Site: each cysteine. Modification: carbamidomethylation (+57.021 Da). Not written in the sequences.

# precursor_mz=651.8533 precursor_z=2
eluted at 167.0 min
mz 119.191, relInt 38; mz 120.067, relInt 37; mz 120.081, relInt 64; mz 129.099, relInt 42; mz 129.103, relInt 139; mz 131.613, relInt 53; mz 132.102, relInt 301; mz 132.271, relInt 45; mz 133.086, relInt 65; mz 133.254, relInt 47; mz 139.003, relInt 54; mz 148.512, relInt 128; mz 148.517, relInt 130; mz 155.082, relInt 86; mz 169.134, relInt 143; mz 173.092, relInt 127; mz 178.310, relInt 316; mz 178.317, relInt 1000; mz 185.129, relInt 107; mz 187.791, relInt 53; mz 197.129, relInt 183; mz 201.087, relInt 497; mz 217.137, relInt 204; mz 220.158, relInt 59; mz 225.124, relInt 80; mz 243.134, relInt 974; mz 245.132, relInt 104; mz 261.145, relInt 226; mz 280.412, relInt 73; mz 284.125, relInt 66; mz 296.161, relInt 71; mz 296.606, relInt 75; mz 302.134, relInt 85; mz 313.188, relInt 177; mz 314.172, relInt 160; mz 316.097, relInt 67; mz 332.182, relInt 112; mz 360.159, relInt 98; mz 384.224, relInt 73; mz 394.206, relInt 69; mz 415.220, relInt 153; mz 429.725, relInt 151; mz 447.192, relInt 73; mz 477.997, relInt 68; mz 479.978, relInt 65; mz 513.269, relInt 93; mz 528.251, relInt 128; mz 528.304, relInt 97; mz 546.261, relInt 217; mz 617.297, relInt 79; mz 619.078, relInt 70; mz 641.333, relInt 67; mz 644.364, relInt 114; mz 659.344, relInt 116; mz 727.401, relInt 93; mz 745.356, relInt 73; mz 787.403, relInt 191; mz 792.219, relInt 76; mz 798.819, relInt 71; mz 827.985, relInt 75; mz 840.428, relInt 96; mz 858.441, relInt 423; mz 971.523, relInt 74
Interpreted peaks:
y1 +L	132.102
y2 +E	261.145
y3 +A	332.182
y6 +QAL	644.364
b2 +LM	245.132
b3 +D	360.159
b4 +S	447.192
b5 +V	546.261
b6 +I	659.344
b7 +Q	787.403
b8 +A	858.441
b9 +L	971.523
y2-H2O	243.134
y3-H2O	314.172
b5-H2O	528.251
b6-H2O	641.333
b8-H2O	840.428
a2	217.137
int. AE-CO	173.092
int. AL	185.129
int. AE	201.087
int. DSV-H2O	284.125
int. DSV	302.134
int. IQA	313.188
int. QALA	384.224
int. DSVI	415.220
Ranking:
#1 LMDSVIQALAEL: 0.99
Molecular formula: C57H99N13O19S; Calculated mass: 1301.6901 Da; Backbone bonds with an ion: 10 of 11; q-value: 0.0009; Source protein: N-acetylmuramoyl-L-alanine amidase (PGLYRP2, Q96PD5); Residues: 26-37; Observed mass: 1301.692 Da; Stretches of unproven order: L1-M2

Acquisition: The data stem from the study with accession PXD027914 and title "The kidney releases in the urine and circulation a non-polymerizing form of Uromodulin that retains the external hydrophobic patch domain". The biological source of the sample is Homo sapiens. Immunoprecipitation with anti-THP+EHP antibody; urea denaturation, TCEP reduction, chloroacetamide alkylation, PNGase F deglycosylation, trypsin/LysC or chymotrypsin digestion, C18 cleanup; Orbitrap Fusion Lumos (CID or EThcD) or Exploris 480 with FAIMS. Experimental condition: method: Orbitrap Fusion Lumos, chymotrypsin digest, EThcD. The proteins underwent chymotrypsin digestion. Fragmentation | HCD.